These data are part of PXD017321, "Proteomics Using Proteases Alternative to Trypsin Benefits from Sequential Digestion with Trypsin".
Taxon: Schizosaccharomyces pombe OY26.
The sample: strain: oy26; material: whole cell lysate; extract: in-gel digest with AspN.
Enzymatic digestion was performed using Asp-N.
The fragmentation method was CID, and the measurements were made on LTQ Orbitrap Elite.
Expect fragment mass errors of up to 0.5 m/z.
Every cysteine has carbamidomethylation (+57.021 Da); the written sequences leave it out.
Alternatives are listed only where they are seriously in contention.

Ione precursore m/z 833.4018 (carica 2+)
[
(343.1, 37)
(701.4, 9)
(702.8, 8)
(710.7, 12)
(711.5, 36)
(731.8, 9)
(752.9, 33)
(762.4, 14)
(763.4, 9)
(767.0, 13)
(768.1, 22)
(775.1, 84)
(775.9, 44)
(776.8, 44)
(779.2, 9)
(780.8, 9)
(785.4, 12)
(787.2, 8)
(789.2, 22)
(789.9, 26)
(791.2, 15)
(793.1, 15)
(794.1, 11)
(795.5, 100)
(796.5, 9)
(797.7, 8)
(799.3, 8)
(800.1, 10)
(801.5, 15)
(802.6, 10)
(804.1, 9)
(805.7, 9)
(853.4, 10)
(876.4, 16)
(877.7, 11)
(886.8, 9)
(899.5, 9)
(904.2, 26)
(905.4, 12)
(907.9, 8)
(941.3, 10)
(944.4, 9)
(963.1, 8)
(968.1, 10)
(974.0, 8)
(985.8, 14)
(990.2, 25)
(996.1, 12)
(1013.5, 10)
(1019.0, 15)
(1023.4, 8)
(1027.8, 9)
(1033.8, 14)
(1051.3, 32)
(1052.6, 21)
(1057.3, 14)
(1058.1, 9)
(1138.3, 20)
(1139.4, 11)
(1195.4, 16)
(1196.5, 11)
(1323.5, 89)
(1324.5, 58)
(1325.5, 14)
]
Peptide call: DEERTCIFSGKPNI [confident]
Modified residues: only the fixed ones
Error: +3.7 ppm
Explained intensity: 31%
Bonds covered: 7 of 13
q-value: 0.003
Organism: Schizosaccharomyces pombe
Observed mass: 1664.789 Da
Stretches of unproven order: D1-E2, E3-C6, P12-I14
Fragment matches:
y3	343.1
y12++	711.5
y7	762.4
y7 isotope	763.4
b6	791.2
b7	904.2
b7 isotope	905.4
b8	1051.3
b9	1138.3
b9 isotope	1139.4
b10	1195.4
b10 isotope	1196.5
b11	1323.5
b11 isotope	1324.5